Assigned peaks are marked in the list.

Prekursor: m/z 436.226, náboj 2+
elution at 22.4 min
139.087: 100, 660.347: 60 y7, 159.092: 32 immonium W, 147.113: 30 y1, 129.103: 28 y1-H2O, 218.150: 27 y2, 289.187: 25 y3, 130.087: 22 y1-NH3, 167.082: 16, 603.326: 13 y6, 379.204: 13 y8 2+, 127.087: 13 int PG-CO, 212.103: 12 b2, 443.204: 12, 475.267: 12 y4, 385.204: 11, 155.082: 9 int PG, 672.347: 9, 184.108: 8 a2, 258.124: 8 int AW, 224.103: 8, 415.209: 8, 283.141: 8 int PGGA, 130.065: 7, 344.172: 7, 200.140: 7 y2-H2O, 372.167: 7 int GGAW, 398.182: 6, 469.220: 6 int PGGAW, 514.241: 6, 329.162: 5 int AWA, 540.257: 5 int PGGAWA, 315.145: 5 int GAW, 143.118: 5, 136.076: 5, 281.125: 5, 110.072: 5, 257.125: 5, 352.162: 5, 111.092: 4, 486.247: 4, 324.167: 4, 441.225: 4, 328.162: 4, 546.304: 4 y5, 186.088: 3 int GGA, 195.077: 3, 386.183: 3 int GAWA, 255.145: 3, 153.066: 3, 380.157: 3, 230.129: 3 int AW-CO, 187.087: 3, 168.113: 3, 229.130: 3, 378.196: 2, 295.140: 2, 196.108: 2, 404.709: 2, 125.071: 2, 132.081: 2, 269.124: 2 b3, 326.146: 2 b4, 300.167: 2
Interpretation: [Carbamidomethyl]-GPGGAWAAK [0.80]; another sequence or form [0.20]
Neutral mass: 870.437 Da

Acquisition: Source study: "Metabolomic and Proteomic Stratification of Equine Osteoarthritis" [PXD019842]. This sample is of Equus caballus origin. Recorded for this sample: material: synovial fluid; extract: native (no depletion). The digest was prepared with trypsin. Tandem mass spectra were obtained on Q Exactive.